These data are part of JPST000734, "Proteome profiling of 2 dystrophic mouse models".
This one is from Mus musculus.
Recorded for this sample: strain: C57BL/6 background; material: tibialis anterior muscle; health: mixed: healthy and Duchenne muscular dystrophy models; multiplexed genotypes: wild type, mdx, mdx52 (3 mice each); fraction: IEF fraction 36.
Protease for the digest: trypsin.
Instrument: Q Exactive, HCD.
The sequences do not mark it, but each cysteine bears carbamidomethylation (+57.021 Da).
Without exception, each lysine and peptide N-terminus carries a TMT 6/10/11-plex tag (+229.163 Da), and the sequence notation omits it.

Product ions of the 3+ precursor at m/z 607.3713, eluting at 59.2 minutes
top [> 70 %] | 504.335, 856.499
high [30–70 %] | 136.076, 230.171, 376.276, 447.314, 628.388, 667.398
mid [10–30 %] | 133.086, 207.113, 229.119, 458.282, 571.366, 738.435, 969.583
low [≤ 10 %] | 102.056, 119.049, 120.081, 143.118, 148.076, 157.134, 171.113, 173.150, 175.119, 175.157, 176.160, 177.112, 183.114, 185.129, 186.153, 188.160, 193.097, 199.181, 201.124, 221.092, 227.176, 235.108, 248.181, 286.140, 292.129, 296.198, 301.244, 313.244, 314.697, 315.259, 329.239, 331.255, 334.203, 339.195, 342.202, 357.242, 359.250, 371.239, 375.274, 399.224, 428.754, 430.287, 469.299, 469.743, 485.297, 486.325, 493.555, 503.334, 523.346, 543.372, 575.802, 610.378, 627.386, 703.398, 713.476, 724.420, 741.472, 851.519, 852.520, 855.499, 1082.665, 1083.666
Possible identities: {"VELGIDLLAYGAK": "99%"}
Calculated monoisotopic mass: 1819.0861 Da
Precursor mass error: +3.3 ppm
Backbone bonds with an ion: 12 of 12
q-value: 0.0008
Order taken from the database: none
What each peak is: 102.056 -> imm E | 136.076 -> imm Y | 143.118 -> internal-LG-CO | 157.134 -> internal-LA-CO | 171.113 -> internal-LG | 185.129 -> internal-LA | 193.097 -> internal-YG-CO | 199.181 -> internal-LL-CO | 201.124 -> internal-ID-CO | 207.113 -> internal-AY-CO | 221.092 -> internal-YG | 227.176 -> internal-LL | 229.119 -> internal-ID | 230.171 -> tag ion | 235.108 -> internal-AY | 286.140 -> internal-GID | 292.129 -> internal-AYG | 301.244 -> a1 | 329.239 -> b1 | 334.203 -> y4²⁺ | 342.202 -> internal-IDL | 359.250 -> y1-NH3 | 376.276 -> y1 | 399.224 -> internal-LGID | 430.287 -> a2 | 447.314 -> y2 | 458.282 -> b2 | 486.325 -> y3-H2O | 504.335 -> y3 | 543.372 -> a3 | 571.366 -> b3 | 610.378 -> b4-H2O | 628.388 -> b4 | 667.398 -> y4 | 713.476 -> a5 | 738.435 -> y5 | 741.472 -> b5 | 851.519 -> y6 | 852.520 -> y6 13C | 856.499 -> b6 | 969.583 -> b7 | 1082.665 -> b8 | 1083.666 -> b8 13C